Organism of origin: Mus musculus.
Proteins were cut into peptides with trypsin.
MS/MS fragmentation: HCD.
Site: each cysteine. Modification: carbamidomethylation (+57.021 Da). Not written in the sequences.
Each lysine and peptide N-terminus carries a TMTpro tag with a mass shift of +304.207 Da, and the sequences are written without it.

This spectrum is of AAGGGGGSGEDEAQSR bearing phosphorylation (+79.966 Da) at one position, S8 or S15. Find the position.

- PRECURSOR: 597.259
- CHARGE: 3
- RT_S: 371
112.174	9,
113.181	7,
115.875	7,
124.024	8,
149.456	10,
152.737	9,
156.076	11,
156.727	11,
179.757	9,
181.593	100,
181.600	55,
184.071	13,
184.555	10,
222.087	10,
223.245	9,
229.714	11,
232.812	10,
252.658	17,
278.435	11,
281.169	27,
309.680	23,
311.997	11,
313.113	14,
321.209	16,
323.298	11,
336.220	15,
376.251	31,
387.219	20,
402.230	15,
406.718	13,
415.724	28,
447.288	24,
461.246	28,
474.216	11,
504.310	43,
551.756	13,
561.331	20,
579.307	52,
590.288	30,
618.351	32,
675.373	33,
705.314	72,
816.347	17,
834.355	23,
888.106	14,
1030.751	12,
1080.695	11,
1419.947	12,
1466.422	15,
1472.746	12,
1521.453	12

Site: S8. Peptide: AAGGGGGS(ph)GEDEAQSR. The modification must be on S8, not on S15, to fit y4 at 461.246, y5 at 590.288 and y6 at 705.314.

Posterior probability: 0.99
Ions assigned: y4 (461.246), y5 (590.288), y6 (705.314), y7 (834.355), b1 (376.251), b2 (447.288), b3 (504.310), b4 (561.331), b5 (618.351), b6 (675.373), y7-H2O (816.347)